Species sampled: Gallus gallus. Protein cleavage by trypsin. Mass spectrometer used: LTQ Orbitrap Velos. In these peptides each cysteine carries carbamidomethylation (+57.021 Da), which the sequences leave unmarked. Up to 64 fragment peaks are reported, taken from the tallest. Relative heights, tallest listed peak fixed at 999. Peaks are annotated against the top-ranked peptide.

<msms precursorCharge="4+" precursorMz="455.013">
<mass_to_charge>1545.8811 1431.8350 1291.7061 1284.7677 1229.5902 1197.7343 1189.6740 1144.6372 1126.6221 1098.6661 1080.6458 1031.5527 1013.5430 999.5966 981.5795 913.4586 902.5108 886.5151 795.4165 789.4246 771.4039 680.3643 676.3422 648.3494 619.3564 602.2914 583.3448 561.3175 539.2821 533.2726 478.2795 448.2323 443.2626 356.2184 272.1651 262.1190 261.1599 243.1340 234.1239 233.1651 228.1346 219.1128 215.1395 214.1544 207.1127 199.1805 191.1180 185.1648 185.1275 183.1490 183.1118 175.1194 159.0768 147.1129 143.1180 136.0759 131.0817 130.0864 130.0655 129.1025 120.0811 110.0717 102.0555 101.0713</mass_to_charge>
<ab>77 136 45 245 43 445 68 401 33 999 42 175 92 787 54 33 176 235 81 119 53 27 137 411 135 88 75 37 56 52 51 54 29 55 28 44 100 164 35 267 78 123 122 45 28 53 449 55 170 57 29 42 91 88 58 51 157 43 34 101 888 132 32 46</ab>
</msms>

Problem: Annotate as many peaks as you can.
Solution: Imm-H 110.0717 | Imm-F 120.0811 | a2 131.0817 | b2 159.0768 | y1 185.1275 | int LT 215.1395 | int LN 228.1346 | int NF-CO 234.1239 | int NF 262.1190 | b5 533.2726 | b6-H2O 602.2914 | y5 619.3564 | y7 886.5151 | y8-H2O 981.5795 | y8 999.5966 | y9 1098.6661 | y10 1197.7343 | y11 1284.7677 | y12 1431.8350 | y13 1545.8811

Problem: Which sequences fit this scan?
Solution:
* SALNFSVVLTR[Label:13C(6)15N(4)]PSLHR[Label:13C(6)15N(4)]: 0.99

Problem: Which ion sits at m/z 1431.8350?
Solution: Ion: y12. m/z: 1431.8350. Corresponds to the last 12 residues (FSVVLTRPSLHR), charge 1+.